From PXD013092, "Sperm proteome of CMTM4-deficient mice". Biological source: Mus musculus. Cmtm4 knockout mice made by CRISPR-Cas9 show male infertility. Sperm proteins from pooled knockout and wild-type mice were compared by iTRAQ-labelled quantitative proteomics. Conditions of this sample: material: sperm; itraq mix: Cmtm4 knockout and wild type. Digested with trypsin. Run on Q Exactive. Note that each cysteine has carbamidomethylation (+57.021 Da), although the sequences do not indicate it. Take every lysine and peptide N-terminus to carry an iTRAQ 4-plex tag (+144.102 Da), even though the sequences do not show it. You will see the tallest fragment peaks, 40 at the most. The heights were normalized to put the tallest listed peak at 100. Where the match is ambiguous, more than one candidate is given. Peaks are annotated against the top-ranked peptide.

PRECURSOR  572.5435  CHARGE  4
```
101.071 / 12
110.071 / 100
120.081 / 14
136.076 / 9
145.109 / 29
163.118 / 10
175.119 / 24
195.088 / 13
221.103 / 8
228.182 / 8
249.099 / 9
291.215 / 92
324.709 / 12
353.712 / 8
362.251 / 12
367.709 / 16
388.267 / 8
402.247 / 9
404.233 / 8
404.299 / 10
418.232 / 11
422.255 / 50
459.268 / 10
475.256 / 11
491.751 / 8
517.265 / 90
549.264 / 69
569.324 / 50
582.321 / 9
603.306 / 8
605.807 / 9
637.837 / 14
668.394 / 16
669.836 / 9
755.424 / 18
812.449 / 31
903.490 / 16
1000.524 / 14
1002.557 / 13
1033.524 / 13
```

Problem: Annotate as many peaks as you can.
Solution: imm Q at 101.071, imm H at 110.071, imm F at 120.081, whole tag at 145.109, internal HG at 195.088, y1+ at 291.215, b4++ at 367.709, b5++ at 418.232, y2+ at 422.255, internal KGE at 459.268, y7++ at 475.256, b6++ at 491.751, b7++ at 549.264, y3+ at 569.324, b8++ at 605.807, y4+ at 668.394, b9++ at 669.836, y5+ at 755.424, y6+ at 812.449, b7-CH4SO+ at 1033.524

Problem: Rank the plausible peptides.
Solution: MKGETM[Oxidation]DLQHGSVFMK
Match confidence: very strong

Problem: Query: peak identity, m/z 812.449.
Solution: The ion observed at m/z 812.449 is y6+. It represents the last 6 residues (GSVFMK), charge 1+.

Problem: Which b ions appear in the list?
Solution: b4, b5, b6, b7, b8 and b9.